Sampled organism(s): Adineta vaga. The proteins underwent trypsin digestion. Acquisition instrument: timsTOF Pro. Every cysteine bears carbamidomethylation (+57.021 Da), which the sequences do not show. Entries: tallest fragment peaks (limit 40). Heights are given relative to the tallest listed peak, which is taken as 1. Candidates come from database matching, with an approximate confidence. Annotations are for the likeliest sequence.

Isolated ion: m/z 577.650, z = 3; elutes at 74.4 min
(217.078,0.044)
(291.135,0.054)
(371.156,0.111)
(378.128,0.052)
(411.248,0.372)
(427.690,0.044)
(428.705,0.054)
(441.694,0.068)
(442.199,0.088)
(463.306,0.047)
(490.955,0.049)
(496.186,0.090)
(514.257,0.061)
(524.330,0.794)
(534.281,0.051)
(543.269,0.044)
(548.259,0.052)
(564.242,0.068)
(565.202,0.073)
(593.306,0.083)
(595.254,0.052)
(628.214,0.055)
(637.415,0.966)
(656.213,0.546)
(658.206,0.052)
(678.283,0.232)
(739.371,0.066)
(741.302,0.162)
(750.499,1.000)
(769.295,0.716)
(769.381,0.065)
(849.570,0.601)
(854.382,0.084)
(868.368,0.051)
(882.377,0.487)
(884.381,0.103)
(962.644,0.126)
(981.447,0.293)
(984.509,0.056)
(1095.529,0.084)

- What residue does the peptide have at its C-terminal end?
  Arginine, R.

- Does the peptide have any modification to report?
  No modification to report.

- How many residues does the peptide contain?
  The peptide has 15 residues.

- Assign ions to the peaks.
  m/z 411.248: y3
m/z 441.694: b8++
m/z 463.306: internal-LLVH
m/z 496.186: b5
m/z 524.330: y4
m/z 628.214: a6
m/z 637.415: y5
m/z 656.213: b6
m/z 741.302: a7
m/z 750.499: y6
m/z 769.295: b7
m/z 849.570: y7
m/z 854.382: a8
m/z 882.377: b8
m/z 962.644: y8
m/z 981.447: b9

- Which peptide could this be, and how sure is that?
  GADHDCILVLLLVHR
Match confidence: confident, 99%

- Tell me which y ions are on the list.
  y3, y4, y5, y6, y7 and y8.

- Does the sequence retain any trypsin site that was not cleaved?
  No site was missed.